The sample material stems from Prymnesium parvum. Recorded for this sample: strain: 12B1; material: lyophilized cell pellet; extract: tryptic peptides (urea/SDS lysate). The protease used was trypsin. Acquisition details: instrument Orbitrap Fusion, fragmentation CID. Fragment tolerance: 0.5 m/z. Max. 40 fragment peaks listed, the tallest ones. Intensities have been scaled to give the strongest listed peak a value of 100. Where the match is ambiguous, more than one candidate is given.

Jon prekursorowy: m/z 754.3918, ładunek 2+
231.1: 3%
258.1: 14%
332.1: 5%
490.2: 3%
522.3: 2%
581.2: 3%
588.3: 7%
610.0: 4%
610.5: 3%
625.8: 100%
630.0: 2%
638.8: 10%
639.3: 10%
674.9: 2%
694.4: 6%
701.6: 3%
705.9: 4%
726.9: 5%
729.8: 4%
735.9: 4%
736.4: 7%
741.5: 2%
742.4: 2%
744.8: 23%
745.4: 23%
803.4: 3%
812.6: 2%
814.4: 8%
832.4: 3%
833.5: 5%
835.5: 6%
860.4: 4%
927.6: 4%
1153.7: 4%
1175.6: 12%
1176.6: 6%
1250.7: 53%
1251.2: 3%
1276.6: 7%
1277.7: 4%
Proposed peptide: PC(cam)PPEIPSDLIAAK
Estimated probability: 90%
Modifications: carbamidomethylation on C2; Chemical formula: C67H110N16O21S; Theoretical neutral mass: 1506.7752 Da; Precursor mass error: -4.1 ppm; Intensity explained: 59%; Bonds covered: 5 of 13; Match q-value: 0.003; Protein: Inorganic diphosphatase (AB1Y20_015178, A0AB34JZM8); Location: 760-773; Organism: Prymnesium parvum; Order not fixed by the main ion series: P4-E5, P7-K14
Labelled peaks: y8 814.4, y9 927.6, y11 1153.7, y12 1250.7, y12^2 625.8, y13^2 705.9, b2 258.1, b5 581.2, b6 694.4, b8-18 860.4, p-18^2 745.4